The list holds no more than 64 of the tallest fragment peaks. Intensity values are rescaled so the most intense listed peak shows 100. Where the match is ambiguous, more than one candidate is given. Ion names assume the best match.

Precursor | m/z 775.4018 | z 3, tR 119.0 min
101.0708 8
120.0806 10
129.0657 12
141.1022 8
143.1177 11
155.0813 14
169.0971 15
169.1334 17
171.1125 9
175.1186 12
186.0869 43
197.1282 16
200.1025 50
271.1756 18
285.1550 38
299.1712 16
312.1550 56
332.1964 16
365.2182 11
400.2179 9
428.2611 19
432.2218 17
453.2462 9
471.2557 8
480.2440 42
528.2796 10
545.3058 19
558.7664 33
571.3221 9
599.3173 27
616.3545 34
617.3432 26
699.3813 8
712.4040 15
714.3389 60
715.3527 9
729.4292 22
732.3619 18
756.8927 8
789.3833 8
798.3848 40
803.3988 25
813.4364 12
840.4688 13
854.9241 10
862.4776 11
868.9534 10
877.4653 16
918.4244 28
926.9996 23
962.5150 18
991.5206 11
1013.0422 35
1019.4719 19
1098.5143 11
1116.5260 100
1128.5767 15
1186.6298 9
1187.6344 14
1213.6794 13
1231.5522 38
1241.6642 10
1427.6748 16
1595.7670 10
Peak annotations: 101.0708 -> imm(Q), 120.0806 -> imm(F), 141.1022 -> int. PA-CO, 169.0971 -> int. PA, 169.1334 -> int. PV-CO, 175.1186 -> y1, 186.0869 -> b2, 197.1282 -> int. PV, 271.1756 -> y2-NH3, 285.1550 -> b3, 312.1550 -> int. PVD, 332.1964 -> int. FIA, 365.2182 -> int. PAPV, 432.2218 -> b4, 480.2440 -> int. PAPVD, 528.2796 -> b5-NH3, 545.3058 -> b5, 558.7664 -> y10^2+, 599.3173 -> b6-NH3, 712.4040 -> b7-NH3, 714.3389 -> y13^2+, 729.4292 -> b7, 732.3619 -> y6, 789.3833 -> y15-H2O^2+, 798.3848 -> y15^2+, 803.3988 -> y7, 854.9241 -> y16^2+, 918.4244 -> y8, 1019.4719 -> y9, 1098.5143 -> y10-H2O, 1116.5260 -> y10, 1231.5522 -> y11, 1427.6748 -> y13, 1595.7670 -> y15
Peptide: ANVFIAIPAPVDPTDADNQSLR - secure, 99%
PTMs: none; Explained intensity: 64%; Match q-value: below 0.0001; Measured neutral mass: 2323.184 Da; Stretches of unproven order: A1-N2, P8-A9, P10-V11, D17-L21
Probably co-isolated: GAAVTAVQIDGVLHEFSSIPGVR (3+, m/z 775.08): 129.0657 -> b2, 200.1025 -> b3, 299.1712 -> b4, 400.2179 -> b5, 428.2611 -> y4, 471.2557 -> b6, 862.4776 -> y8, 991.5206 -> y9, 1128.5767 -> y10, 1241.6642 -> y11

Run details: The digesting enzyme was trypsin. Setup: Orbitrap Exploris 480, HCD.